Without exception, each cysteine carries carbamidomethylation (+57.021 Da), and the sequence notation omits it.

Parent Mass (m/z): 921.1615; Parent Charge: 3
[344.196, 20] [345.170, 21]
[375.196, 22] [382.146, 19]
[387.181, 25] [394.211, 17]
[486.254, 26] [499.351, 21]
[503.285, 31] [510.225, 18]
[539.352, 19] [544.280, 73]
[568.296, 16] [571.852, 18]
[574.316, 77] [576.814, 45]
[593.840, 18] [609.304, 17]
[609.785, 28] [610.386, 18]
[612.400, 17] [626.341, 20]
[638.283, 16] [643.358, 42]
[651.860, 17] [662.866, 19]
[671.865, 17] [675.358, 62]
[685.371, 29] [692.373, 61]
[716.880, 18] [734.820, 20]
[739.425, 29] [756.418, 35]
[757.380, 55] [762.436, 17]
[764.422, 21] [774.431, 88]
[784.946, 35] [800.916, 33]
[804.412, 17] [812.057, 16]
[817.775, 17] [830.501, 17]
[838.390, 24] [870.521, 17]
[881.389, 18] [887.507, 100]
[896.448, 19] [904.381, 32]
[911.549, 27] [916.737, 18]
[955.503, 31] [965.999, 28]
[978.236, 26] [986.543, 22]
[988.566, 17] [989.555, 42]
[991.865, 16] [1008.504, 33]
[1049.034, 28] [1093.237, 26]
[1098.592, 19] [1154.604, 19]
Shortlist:
1. LLALQAEENLGMVMIFTLVTAVQEK [fairly confident]
Formula: C124H209N29O37S2
Error: -6.5 ppm
Share of listed intensity explained: 30%
Bond coverage: 9 of 24
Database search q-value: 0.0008
Observed mass: 2760.463 Da
Order not fixed by the main ion series: L1-Q5, E8-F16, V22-K25
Peak labels: y8+ = 887.507; y7+ = 774.431; y5+ = 574.316; y6+ = 675.358; y7-H2O+ = 756.418; y4+ = 503.285; b7+ = 739.425; y4-NH3+ = 486.254; y3-NH3+ = 387.181; internal-VMI = 344.196; b5+ = 539.352; b6+ = 610.386; y9+ = 988.566

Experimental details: Origin (species): Rattus norvegicus. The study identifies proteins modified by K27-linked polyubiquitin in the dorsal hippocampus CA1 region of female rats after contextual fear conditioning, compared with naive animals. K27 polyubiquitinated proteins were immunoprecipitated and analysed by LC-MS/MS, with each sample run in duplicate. The sample: strain: Sprague-Dawley; material: dorsal hippocampus CA1; extract: K27 polyubiquitin immunoprecipitation; sex: female. Enzyme used for proteolysis: trypsin. Data were collected on Bruker Daltonics timsTOF series.